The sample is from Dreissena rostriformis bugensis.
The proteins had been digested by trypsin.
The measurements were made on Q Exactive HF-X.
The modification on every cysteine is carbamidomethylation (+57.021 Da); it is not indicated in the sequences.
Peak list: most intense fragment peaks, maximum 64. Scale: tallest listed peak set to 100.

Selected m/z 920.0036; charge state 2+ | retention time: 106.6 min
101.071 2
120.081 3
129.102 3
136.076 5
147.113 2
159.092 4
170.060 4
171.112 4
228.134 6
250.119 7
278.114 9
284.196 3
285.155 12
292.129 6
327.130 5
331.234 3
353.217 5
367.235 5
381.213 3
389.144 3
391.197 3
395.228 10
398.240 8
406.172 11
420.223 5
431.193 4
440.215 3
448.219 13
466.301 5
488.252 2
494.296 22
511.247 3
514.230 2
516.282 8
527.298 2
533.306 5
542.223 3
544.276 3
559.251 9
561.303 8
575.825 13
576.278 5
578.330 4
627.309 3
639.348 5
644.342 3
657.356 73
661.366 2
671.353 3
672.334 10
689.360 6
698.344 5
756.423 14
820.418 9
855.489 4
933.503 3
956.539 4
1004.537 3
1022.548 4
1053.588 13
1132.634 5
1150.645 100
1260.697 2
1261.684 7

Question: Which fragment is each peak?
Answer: 147.11 (y1) | 331.23 (y3) | 657.36 (y7) | 756.42 (y8) | 855.49 (y9) | 956.54 (y10) | 1053.59 (y11) | 527.30 (y11²⁺) | 1150.65 (y12) | 575.83 (y12²⁺) | 171.11 (b2) | 284.20 (b3) | 398.24 (b4) | 561.30 (b5) | 689.36 (b6) | 129.10 (y1-H2O) | 639.35 (y7-H2O) | 1132.63 (y12-H2O) | 1260.70 (y13-H2O) | 381.21 (b4-NH3) | 544.28 (b5-NH3) | 671.35 (b6-H2O) | 672.33 (b6-NH3) | 1261.68 (b12-H2O) | 533.31 (a5) | 661.37 (a6) | 228.13 (int(IN)) | 250.12 (int(NY-CO)) | 278.11 (int(NY)) | 285.16 (int(GIN)) | 292.13 (int(YQ)) | 327.13 (int(PGGD)) | 353.22 (int(VVPG)) | 391.20 (int(INY)) | 395.23 (int(PPTV)) | 406.17 (int(NYQ)) | 440.22 (int(PGGDL)) | 448.22 (int(GINY)) | 494.30 (int(PPTVV)) | 511.25 (int(PGGDLA)) | 101.07 (immonium Q) | 136.08 (immonium Y)

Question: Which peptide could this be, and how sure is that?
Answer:
  IGINYQPPTVVPGGDLAK (99%)

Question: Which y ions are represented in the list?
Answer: y1, y3, y7, y8, y9, y10, y11 and y12.